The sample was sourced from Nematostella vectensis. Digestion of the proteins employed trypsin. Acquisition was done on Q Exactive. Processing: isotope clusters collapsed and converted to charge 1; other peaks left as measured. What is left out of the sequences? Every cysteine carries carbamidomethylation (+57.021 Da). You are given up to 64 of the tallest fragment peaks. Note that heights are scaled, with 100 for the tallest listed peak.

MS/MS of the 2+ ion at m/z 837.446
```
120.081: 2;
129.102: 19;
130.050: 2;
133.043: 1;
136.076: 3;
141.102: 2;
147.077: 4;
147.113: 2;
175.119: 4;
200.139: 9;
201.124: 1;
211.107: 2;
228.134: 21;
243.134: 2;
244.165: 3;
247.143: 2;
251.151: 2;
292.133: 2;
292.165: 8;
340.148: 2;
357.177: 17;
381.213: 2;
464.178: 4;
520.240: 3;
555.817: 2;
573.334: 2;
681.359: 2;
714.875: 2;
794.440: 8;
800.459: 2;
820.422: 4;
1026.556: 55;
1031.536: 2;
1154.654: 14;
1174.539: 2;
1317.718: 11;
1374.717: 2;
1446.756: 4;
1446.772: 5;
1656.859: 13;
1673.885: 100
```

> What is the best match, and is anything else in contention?
NLEYKPENLGEVLR [almost certain]

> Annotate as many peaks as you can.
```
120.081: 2 n/a;
129.102: 19 n/a;
130.050: 2 n/a;
133.043: 1 n/a;
136.076: 3 imm Y;
141.102: 2 n/a;
147.077: 4 n/a;
147.113: 2 n/a;
175.119: 4 y1;
200.139: 9 a2;
201.124: 1 n/a;
211.107: 2 b2-NH3;
228.134: 21 b2;
243.134: 2 int(LE);
244.165: 3 n/a;
247.143: 2 n/a;
251.151: 2 n/a;
292.133: 2 n/a;
292.165: 8 int(YK);
340.148: 2 b3-NH3;
357.177: 17 b3;
381.213: 2 n/a;
464.178: 4 n/a;
520.240: 3 b4;
555.817: 2 n/a;
573.334: 2 y5;
681.359: 2 n/a;
714.875: 2 y12-H2O^2+;
794.440: 8 n/a;
800.459: 2 y7;
820.422: 4 n/a;
1026.556: 55 y9;
1031.536: 2 n/a;
1154.654: 14 y10;
1174.539: 2 n/a;
1317.718: 11 y11;
1374.717: 2 n/a;
1446.756: 4 y12;
1446.772: 5 n/a;
1656.859: 13 n/a;
1673.885: 100 precursor
```

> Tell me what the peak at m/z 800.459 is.
Assignment for m/z 800.459: y7, i.e. the last 7 residues (NLGEVLR), charge 1+.

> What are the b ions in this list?
b2, b3 and b4.

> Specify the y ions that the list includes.
y1, y5, y7, y9, y10, y11 and y12.

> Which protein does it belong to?
Transmembrane 9 superfamily member (NEMVEDRAFT_v1g240907, A7RV70), residues 78 to 91.